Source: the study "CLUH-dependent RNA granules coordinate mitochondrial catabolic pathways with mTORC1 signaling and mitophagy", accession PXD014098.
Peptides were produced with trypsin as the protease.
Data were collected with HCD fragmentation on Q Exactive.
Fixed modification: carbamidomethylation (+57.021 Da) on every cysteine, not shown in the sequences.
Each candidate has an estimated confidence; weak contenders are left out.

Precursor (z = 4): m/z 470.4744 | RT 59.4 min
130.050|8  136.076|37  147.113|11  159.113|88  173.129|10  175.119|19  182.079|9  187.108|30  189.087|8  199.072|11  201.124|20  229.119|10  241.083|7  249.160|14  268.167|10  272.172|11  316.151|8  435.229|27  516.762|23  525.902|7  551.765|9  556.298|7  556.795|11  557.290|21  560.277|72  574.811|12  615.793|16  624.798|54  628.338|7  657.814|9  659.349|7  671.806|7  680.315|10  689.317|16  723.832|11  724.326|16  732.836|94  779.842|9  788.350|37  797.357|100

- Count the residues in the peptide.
  It contains 15 residues.

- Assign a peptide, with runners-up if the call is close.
  VSVESEESYSHWQRR
ID confidence: almost certain, 99%

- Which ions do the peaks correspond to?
  y1 175.119 | y6++ 435.229 | y7++ 516.762 | y8++ 560.277 | y9++ 624.798 | y10++ 689.317 | y11++ 732.836 | y12++ 797.357 | b2 187.108 | y4-NH3 628.338 | y8-NH3++ 551.765 | y9-H2O++ 615.793 | y10-H2O++ 680.315 | y11-H2O++ 723.832 | y11-NH3++ 724.326 | y12-H2O++ 788.350 | b3-H2O 268.167 | a2 159.113 | VE-CO internal 201.124 | VE internal 229.119 | SVE internal 316.151 | Y immonium 136.076